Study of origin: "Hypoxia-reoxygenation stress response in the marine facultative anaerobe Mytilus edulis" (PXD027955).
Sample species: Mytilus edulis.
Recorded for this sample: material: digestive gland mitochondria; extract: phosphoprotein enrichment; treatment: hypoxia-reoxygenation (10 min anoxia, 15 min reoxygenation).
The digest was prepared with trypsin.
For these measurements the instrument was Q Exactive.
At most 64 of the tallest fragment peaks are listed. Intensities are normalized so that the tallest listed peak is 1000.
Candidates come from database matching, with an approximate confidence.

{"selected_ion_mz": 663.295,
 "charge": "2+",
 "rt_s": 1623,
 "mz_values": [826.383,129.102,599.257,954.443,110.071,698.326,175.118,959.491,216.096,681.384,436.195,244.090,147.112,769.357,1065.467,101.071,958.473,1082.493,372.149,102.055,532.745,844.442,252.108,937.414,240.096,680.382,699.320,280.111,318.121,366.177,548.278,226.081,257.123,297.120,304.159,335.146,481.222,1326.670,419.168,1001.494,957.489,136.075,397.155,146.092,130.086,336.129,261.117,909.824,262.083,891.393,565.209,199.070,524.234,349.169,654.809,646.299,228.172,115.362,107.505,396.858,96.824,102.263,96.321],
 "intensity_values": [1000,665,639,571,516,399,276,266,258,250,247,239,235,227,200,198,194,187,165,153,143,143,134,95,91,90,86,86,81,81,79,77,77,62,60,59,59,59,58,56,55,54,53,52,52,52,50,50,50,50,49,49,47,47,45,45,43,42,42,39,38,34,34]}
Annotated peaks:
y1	175.118
y2	335.146
y3	436.195
y4	599.257
y5	698.326
y6	769.357
y7	826.383
y8	954.443
y9	1082.493
b2	244.090
b3	372.149
y2-NH3	318.121
y3-NH3	419.168
y8-NH3	937.414
y9-NH3	1065.467
y9-H2O²⁺	532.745
b2-H2O	226.081
a2	216.096
int QQ	257.123
int TC(cam)	262.083
imm Q	101.071
imm E	102.055
imm Y	136.075
Proposed peptide: NEQQGAVYTC(cam)R
How sure: fairly confident, 90%
Formula: C53H84N18O20S; Calculated mass: 1324.5830 Da; Explained intensity: 57%; Backbone bonds with an ion: 9 of 10; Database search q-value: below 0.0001